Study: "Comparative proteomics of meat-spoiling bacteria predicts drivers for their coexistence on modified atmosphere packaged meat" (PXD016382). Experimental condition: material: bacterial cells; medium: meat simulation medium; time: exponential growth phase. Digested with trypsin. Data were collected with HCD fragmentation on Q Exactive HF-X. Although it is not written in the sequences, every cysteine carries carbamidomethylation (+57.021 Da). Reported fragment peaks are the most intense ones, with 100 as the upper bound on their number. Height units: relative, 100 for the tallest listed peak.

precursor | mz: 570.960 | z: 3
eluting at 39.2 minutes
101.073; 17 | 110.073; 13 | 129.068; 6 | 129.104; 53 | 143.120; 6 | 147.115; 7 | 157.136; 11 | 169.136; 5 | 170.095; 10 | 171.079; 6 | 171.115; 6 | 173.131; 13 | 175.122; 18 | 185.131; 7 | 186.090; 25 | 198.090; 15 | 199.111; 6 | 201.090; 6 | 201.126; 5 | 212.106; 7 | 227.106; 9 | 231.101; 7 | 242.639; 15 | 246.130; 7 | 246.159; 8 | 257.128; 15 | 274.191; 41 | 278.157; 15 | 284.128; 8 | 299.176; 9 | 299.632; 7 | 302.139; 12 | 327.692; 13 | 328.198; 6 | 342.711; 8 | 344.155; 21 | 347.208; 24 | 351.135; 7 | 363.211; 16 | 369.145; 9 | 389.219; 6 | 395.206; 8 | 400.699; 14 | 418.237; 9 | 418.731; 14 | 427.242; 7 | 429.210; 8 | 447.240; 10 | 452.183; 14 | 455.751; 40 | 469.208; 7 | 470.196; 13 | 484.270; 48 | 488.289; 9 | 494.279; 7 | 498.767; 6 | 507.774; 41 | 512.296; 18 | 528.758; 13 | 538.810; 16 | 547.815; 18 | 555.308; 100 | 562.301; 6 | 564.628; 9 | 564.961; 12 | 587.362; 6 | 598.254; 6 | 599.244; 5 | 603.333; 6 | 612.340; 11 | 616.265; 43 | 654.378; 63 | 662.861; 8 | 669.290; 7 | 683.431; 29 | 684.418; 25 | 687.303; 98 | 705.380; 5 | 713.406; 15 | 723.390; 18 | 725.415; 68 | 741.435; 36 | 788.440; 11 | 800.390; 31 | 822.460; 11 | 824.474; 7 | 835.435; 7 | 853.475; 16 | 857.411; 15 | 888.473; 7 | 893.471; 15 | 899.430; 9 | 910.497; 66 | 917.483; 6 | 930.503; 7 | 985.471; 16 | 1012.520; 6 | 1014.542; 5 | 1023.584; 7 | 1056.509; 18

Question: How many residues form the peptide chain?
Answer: Number of residues: 17.

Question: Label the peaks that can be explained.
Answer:
mz,ion
555.308,y5
725.415,y7
910.497,y9
654.378,y6
484.270,y4
455.751,y9++
186.090,internal GQ
347.208,y3
175.122,y1
547.815,y11++
512.296,y10++
101.073,imm(Q)
853.475,y8
363.211,y7++
538.810,y11-H2O++
242.639,y4++
893.471,y9-NH3
278.157,y5++
257.128,internal GQA
418.731,y8-NH3++
110.073,imm(H)
470.196,b5-H2O
327.692,y6++
564.961,precursor-H2O+++
302.139,internal TEA
157.136,internal AI-CO
612.340,y12++
447.240,y9-NH3++
418.237,y8-H2O++
369.145,b4-H2O
299.176,internal IGQ
284.128,internal TEA-H2O
662.861,y13++
246.159,y2
427.242,y8++
231.101,internal TE
1023.584,y10
185.131,internal AI
603.333,y12-H2O++
171.079,a2
143.120,internal IG-CO
171.115,internal IG
201.090,internal EA
599.244,b6-H2O

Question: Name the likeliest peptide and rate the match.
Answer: (pyro)-QSSTTEAIGQAVAHTAR (high, 99%)
Probable co-eluting peptide: TVGHVTQVM(ox)GPVVDVR, 3+, precursor 570.64. Ions: b2 201.126, y2 274.191, y3 389.219, b4 395.206, y4 488.289, b5 494.279, y5 587.362, y6 684.418, b7 723.390, y7 741.435, b8 822.460, y8 888.473